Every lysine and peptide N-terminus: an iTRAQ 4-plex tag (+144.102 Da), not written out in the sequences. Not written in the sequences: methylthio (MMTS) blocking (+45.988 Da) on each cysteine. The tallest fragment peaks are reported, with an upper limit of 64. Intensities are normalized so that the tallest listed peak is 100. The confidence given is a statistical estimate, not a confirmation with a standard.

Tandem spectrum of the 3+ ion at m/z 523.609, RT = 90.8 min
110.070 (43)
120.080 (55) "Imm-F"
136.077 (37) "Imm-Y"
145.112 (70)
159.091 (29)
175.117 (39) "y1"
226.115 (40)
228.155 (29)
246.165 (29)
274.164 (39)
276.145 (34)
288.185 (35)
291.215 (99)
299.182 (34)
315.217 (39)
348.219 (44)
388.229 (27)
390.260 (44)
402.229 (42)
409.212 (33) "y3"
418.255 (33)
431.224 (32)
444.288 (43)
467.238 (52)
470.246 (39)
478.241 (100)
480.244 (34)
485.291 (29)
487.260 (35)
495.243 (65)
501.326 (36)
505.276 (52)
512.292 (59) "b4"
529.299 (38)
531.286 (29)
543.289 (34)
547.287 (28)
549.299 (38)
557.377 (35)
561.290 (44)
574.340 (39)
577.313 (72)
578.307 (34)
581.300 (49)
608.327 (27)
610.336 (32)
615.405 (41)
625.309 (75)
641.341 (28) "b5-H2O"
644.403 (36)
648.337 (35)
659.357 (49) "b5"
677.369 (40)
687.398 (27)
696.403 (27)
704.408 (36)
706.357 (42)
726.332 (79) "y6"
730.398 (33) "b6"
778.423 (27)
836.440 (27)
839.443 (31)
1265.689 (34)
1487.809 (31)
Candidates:
* VPNGFAITSEAYR: 99%
Modified residues: only the fixed ones; Matched intensity: 16%; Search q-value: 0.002; Protein: Phosphoenolpyruvate synthase (DN052_00360, A0A2W1KGQ2); Location: 41-53; Taxon: Acidithiobacillus ferrooxidans; Observed mass: 1567.805 Da

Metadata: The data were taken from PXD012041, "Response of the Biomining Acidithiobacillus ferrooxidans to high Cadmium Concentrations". The sample was prepared from Acidithiobacillus ferrooxidans ATCC 53993. Proteins were subjected to digestion with trypsin. Spectra were acquired on TripleTOF 5600.